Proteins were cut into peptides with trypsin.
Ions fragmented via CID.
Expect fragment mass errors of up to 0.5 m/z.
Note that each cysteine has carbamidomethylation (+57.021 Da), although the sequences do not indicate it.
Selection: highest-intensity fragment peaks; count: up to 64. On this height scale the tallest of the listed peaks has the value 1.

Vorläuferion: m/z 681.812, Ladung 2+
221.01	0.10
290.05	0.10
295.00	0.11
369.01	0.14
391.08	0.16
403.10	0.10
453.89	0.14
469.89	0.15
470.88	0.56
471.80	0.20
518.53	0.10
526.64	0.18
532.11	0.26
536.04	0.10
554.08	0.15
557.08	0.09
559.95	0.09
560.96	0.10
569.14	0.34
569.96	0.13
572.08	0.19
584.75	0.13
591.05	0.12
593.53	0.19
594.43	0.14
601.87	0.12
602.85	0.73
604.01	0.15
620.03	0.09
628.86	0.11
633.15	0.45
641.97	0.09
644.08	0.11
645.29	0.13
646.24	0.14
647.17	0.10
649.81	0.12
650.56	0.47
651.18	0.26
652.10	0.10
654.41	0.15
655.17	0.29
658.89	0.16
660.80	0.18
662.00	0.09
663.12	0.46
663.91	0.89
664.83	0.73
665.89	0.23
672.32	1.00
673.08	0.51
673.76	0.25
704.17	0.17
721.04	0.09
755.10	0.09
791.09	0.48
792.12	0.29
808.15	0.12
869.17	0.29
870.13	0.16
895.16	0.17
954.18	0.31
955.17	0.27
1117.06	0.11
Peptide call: SASYYSTAELDR
Estimated confidence: confident, 99%
Formula: C58H87N15O23 | Calculated monoisotopic mass: 1361.6099 Da | Matched intensity: 28% | Cleavages seen: 6 of 11
Identified fragments:
221.01	0.10 ?
290.05	0.10 y2
295.00	0.11 ?
369.01	0.14 ?
391.08	0.16 b4-H2O
403.10	0.10 y3
453.89	0.14 ?
469.89	0.15 ?
470.88	0.56 ?
471.80	0.20 ?
518.53	0.10 ?
526.64	0.18 ?
532.11	0.26 y4
536.04	0.10 ?
554.08	0.15 b5-H2O
557.08	0.09 ?
559.95	0.09 ?
560.96	0.10 ?
569.14	0.34 ?
569.96	0.13 ?
572.08	0.19 b5
584.75	0.13 ?
591.05	0.12 ?
593.53	0.19 ?
594.43	0.14 ?
601.87	0.12 ?
602.85	0.73 y5 or y10^2
604.01	0.15 ?
620.03	0.09 ?
628.86	0.11 ?
633.15	0.45 ?
641.97	0.09 ?
644.08	0.11 ?
645.29	0.13 ?
646.24	0.14 ?
647.17	0.10 ?
649.81	0.12 ?
650.56	0.47 ?
651.18	0.26 ?
652.10	0.10 ?
654.41	0.15 ?
655.17	0.29 ?
658.89	0.16 b6
660.80	0.18 ?
662.00	0.09 ?
663.12	0.46 ?
663.91	0.89 ?
664.83	0.73 ?
665.89	0.23 ?
672.32	1.00 precursor-H2O^2
673.08	0.51 ?
673.76	0.25 ?
704.17	0.17 y6
721.04	0.09 ?
755.10	0.09 ?
791.09	0.48 y7
792.12	0.29 y7+i
808.15	0.12 ?
869.17	0.29 ?
870.13	0.16 ?
895.16	0.17 ?
954.18	0.31 y8
955.17	0.27 ?
1117.06	0.11 ?